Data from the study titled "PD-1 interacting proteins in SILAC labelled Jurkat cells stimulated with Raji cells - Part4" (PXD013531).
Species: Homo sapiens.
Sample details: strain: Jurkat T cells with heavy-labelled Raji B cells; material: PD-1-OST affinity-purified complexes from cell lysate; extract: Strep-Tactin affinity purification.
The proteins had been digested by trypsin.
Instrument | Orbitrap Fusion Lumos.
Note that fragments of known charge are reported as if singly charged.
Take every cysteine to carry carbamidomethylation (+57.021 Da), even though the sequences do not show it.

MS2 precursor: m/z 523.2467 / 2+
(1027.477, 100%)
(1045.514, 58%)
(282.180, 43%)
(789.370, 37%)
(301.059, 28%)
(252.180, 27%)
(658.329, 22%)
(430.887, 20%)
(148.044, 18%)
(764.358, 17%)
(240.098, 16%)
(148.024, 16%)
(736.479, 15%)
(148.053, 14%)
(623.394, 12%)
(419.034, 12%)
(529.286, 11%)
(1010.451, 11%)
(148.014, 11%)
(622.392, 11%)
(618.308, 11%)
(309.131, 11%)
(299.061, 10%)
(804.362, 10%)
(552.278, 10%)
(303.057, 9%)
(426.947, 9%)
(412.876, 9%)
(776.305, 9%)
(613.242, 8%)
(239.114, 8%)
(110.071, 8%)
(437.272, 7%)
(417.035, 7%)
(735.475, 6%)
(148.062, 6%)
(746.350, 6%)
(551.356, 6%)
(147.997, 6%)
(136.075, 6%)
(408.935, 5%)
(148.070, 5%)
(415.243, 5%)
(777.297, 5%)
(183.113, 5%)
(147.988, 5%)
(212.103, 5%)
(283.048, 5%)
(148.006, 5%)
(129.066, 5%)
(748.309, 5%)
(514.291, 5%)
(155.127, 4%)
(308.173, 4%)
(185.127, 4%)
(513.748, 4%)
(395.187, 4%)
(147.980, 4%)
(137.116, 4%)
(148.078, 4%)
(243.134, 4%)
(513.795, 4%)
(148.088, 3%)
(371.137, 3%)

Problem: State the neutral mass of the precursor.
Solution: 1044.479 Da, calculated as (m/z − 1.00728) × 2.

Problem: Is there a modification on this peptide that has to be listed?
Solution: Yes. Modification list: a heavy SILAC label on K8.

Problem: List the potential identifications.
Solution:
  QQMENYPK[Label:13C(6)15N(2)], probability 0.99

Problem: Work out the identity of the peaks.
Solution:
* 155.127 = y1
* 252.180 = y2
* 415.243 = y3
* 529.286 = y4
* 658.329 = y5
* 789.370 = y6
* 395.187 = y6^2
* 137.116 = y1-H2O
* 239.114 = b2-H2O
* 240.098 = b2-NH3
* 371.137 = b3-NH3
* 613.242 = b5-H2O
* 776.305 = b6-H2O
* 136.075 = Imm-Y

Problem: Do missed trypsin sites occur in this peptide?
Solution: None.

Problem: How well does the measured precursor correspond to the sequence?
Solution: That is an error of -0.1 ppm, since the calculated m/z is 523.2468.

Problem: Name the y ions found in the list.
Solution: y1, y2, y3, y4, y5 and y6.